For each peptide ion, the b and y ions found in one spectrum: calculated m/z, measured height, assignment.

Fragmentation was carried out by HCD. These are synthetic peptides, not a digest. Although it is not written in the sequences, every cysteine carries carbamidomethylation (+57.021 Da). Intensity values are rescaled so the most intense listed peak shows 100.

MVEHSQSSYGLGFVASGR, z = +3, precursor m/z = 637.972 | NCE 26
175.119 | 1 "y1"; 231.116 | 2 "b2"; 232.140 | 5 "y2"; 245.143 | 2 "y5++"; 318.677 | 4 "y6++"; 319.172 | 16 "y3"; 390.210 | 57 "y4"; 403.730 | 1 "y8++"
432.240 | 1 "y9++"; 443.690 | 1 "b8++"; 489.278 | 53 "y5"; 497.218 | 3 "b4"; 513.772 | 2 "y10++"; 525.221 | 3 "b9++"; 553.732 | 13 "b10++"; 584.250 | 2 "b5"
610.274 | 4 "b11++"; 636.346 | 33 "y6"; 638.785 | 13 "b12++"; 693.368 | 100 "y7"; 712.308 | 9 "b6"; 712.319 | 9 "b13++"; 761.853 | 2 "b14++"; 799.340 | 6 "b7"
806.452 | 8 "y8"; 841.400 | 2 "y16++"; 863.473 | 20 "y9"; 886.372 | 9 "b8"; 1026.537 | 4 "y10"; 1049.436 | 5 "b9"; 1106.457 | 39 "b10"; 1219.541 | 6 "b11"
1276.563 | 12 "b12"; 1423.631 | 4 "b13"

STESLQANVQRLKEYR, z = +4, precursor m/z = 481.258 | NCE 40
175.119 | 36 "y1"; 189.087 | 34 "b2"; 318.130 | 7 "b3"; 338.182 | 92 "y2"; 402.563 | 1 "y9+++"; 405.162 | 7 "b4"; 426.242 | 2 "y10+++"; 432.756 | 6 "y6++"
467.225 | 12 "y3"; 496.785 | 26 "y7++"; 518.246 | 3 "b5"; 546.320 | 28 "y8++"; 595.320 | 17 "y4"; 603.341 | 50 "y9++"; 638.860 | 100 "y10++"; 664.352 | 2 "b12++"
702.889 | 74 "y11++"; 708.404 | 12 "y5"; 759.431 | 17 "y12++"; 802.947 | 18 "y13++"; 867.468 | 1 "y14++"

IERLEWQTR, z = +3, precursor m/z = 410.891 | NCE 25
175.119 | 4 "y1"; 243.134 | 4 "b2"; 276.167 | 8 "y2"; 295.656 | 2 "y4++"; 321.184 | 5 "b5++"; 399.235 | 3 "b3"; 404.225 | 14 "y3"; 494.770 | 22 "y7++"
512.319 | 2 "b4"; 559.291 | 100 "y8++"; 590.305 | 11 "y4"; 641.362 | 14 "b5"; 719.347 | 1 "y5"; 827.441 | 2 "b6"

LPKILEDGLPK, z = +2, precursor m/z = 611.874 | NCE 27
147.113 | 6 "y1"; 211.144 | 12 "b2"; 244.166 | 42 "y2"; 339.239 | 17 "b3"; 357.250 | 1 "y3"; 414.271 | 12 "y4"; 452.323 | 17 "b4"; 490.295 | 1 "b9++"
506.806 | 54 "y9++"; 529.298 | 5 "y5"; 555.332 | 100 "y10++"; 565.407 | 5 "b5"; 658.341 | 10 "y6"; 694.450 | 3 "b6"; 771.425 | 28 "y7"; 809.477 | 7 "b7"
866.498 | 9 "b8"; 884.509 | 29 "y8"; 979.582 | 20 "b9"; 1012.604 | 20 "y9"; 1109.656 | 4 "y10"

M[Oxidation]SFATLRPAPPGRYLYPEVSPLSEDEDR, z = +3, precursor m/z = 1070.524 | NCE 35
175.119 | 100 "y1"; 235.075 | 9 "b2"; 290.146 | 47 "y2"; 382.143 | 7 "b3"; 419.188 | 73 "y3"; 524.233 | 7 "y9++"; 534.215 | 24 "y4"; 686.815 | 7 "y12++"
750.290 | 7 "y6"; 823.413 | 11 "b7"; 837.943 | 6 "b15++"; 919.475 | 10 "b16++"; 920.466 | 9 "b8"; 960.427 | 27 "y8"; 1032.522 | 11 "b18++"; 1047.459 | 23 "y9"
1061.508 | 12 "y18++"; 1110.034 | 14 "y19++"; 1146.527 | 25 "y10"; 1185.609 | 8 "b11"; 1194.079 | 47 "y21++"; 1372.623 | 45 "y12"; 1535.686 | 11 "y13"